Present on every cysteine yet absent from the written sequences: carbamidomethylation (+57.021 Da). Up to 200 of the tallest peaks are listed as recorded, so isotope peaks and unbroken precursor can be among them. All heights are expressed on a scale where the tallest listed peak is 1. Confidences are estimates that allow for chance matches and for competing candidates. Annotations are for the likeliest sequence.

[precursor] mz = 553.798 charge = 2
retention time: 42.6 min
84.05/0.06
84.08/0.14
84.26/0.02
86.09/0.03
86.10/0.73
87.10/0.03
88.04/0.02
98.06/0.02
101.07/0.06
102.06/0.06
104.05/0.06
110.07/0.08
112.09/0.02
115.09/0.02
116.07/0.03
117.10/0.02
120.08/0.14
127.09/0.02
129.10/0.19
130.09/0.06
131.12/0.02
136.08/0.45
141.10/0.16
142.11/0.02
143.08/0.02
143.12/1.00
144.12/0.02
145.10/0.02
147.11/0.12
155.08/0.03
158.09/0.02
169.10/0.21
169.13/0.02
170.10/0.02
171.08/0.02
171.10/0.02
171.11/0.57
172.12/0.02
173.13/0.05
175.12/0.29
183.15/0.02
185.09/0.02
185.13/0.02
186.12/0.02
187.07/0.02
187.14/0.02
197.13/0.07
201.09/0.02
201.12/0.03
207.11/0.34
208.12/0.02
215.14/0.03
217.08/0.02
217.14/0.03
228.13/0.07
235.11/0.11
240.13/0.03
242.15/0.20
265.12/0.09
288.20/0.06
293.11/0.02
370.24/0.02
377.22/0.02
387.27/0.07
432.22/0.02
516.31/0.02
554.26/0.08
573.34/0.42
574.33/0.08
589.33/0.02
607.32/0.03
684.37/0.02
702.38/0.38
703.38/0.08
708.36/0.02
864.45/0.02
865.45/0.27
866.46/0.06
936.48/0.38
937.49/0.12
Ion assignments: 175.12 is y1 +R, 288.20 is y2 +I, 387.27 is y3 +V, 516.31 is y4 +E, 573.34 is y5 +G, 702.38 is y6 +E, 865.45 is y7 +Y, 936.48 is y8 +A, 171.11 is b2 +GI, 242.15 is b3 +A, 158.09 is y1-NH3, 370.24 is y3-NH3, 684.37 is y6-H2O, 143.12 is a2, 185.13 is int. IA, 187.07 is int. EG, 207.11 is int. AY-CO, 235.11 is int. AY, 265.12 is int. YE-CO, 293.11 is int. YE, 84.05 is E-H2O immonium, 86.10 is L/I immonium, 102.06 is E immonium, 112.09 is R-NH3 immonium, 136.08 is Y immonium, 87.10 is L/I immonium M+1, 144.12 is a2 M+1, 172.12 is b2 M+1, 208.12 is int. AY-CO M+1, 703.38 is y6 M+1, 866.46 is y7 M+1, 937.49 is y8 M+1
Putative peptide: GIAYEGEVIR (99%)
PTMs: none
Calculated mass: 1105.5768 Da
Intensity explained: 73%
Backbone bonds with an ion: 8 of 9
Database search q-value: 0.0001
Taxon: Phaeocystis antarctica
Measured neutral mass: 1105.581 Da
Residues whose order the peaks leave open: G1-I2

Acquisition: Species sampled: Phaeocystis antarctica. For digestion, trypsin was used. Mass spectrometer: Q Exactive.